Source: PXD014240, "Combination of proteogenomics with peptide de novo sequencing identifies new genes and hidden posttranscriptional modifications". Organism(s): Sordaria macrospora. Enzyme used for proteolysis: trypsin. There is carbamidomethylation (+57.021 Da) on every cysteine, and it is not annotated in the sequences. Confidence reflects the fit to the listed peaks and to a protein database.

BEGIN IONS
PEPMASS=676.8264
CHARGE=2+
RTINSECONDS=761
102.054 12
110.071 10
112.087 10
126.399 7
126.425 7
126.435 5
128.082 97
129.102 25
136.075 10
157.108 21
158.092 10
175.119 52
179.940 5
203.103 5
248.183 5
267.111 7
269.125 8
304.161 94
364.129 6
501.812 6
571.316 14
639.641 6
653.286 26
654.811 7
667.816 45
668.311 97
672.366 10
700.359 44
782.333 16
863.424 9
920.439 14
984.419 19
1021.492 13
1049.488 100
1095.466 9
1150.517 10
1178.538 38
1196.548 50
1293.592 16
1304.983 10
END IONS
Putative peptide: RTAIEEYGEER
Estimated probability: 0.99
Formula: C56H89N17O22
Calculated monoisotopic mass: 1351.6368 Da
Precursor mass error: +1.1 ppm
Intensity explained: 72%
Backbone bonds with an ion: 7 of 10
From protein: DCG1 protein (SMACR_06924, A0A8S8ZVU8)
Protein positions: 229-239
Measured neutral mass: 1351.638 Da
Fragment annotation: 102.05 = imm. E | 112.09 = imm. R-NH3 | 136.08 = imm. Y | 157.11 = y1-H2O | 158.09 = y1-NH3 | 175.12 = y1 | 304.16 = y2 | 571.32 = b5 | 653.29 = y5 | 667.82 = precursor-H2O^2 | 668.31 = precursor-NH3^2 | 672.37 = a6 | 700.36 = b6 | 782.33 = y6 | 863.42 = b7 | 920.44 = b8 | 1021.49 = a9 | 1049.49 = b9 | 1178.54 = b10 | 1196.55 = y10